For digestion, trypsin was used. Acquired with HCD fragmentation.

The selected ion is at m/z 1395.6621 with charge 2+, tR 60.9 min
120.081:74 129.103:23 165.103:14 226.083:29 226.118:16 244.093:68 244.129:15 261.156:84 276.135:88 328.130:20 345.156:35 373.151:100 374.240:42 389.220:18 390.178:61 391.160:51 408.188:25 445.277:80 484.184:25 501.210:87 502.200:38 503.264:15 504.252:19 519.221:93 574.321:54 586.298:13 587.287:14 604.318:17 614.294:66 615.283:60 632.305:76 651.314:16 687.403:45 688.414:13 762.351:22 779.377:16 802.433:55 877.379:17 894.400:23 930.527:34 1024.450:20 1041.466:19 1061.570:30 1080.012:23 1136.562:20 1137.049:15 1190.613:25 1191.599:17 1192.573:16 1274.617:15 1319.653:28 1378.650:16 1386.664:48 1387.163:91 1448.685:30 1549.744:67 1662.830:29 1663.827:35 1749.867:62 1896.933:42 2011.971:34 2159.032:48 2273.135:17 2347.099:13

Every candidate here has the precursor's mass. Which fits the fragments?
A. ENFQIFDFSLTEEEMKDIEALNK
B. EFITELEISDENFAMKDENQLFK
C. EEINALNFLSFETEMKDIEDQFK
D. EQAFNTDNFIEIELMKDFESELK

A. Ion types: b and y; matched: 26 for A, 0 for B, 2 for C and 0 for D.

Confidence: very high
Peak assignments:
m/z 120.08: imm F
m/z 129.10: y1-H2O
m/z 226.08: b2-H2O
m/z 244.09: b2
m/z 244.13: y2-NH3
m/z 261.16: y2
m/z 276.14: internal-FQ
m/z 373.15: b3-H2O
m/z 374.24: y3
m/z 389.22: internal-FQI
m/z 390.18: internal-NFQ
m/z 391.16: b3
m/z 445.28: y4
m/z 501.21: b4-H2O
m/z 502.20: b4-NH3
m/z 503.26: internal-NFQI
m/z 519.22: b4
m/z 574.32: y5
m/z 614.29: b5-H2O
m/z 615.28: b5-NH3
m/z 632.31: b5
m/z 687.40: y6
m/z 762.35: b6-NH3
m/z 779.38: b6
m/z 802.43: y7
m/z 877.38: b7-NH3
m/z 894.40: b7
m/z 930.53: y8
m/z 1024.45: b8-NH3
m/z 1041.47: b8
m/z 1061.57: y9
m/z 1080.01: y18++
m/z 1136.56: y19++
m/z 1190.61: y10
m/z 1319.65: y11
m/z 1386.66: precursor-H2O++
m/z 1387.16: precursor-NH3++
m/z 1448.69: y12
m/z 1549.74: y13
m/z 1662.83: y14
m/z 1663.83: y14 13C
m/z 1749.87: y15
m/z 1896.93: y16
m/z 2011.97: y17
m/z 2159.03: y18